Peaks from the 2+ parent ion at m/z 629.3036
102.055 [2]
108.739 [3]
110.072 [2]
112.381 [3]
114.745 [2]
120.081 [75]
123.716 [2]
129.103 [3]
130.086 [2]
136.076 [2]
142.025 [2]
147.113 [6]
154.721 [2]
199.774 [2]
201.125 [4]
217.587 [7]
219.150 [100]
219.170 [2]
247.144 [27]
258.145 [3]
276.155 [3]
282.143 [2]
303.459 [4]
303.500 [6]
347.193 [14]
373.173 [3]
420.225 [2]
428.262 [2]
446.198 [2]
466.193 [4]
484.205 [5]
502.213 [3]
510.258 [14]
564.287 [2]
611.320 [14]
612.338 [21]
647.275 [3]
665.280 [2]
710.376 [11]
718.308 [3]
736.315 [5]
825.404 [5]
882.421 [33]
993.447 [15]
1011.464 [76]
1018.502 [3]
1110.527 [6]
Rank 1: FVEGDVTYAEK
Probability: 0.99
Modifications: none
Chemical formula: C57H84N12O20
Theoretical neutral mass: 1256.5925 Da
Mass error: +0.1 ppm
Share of listed intensity explained: 78%
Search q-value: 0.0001
Source protein: T-complex protein 1 subunit theta (CCT8, Q7K3J0)
Position in protein: 226-236
Organism: Drosophila melanogaster
Peaks accounted for:
Imm-E: 102.06
Imm-F: 120.08
y1-H2O: 129.10
y1-NH3: 130.09
Imm-Y: 136.08
y1: 147.11
int VT: 201.13
a2: 219.15
b2: 247.14
y2-H2O: 258.15
y2: 276.16
y3: 347.19
int GDVT: 373.17
y4: 510.26
y6: 710.38
y7: 825.40
y8: 882.42
y9-H2O: 993.45
y9: 1011.46
y10: 1110.53

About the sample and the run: Organism(s): Drosophila melanogaster. Cleaved with trypsin. The instrument in this experiment was Q Exactive HF; ions were fragmented by HCD.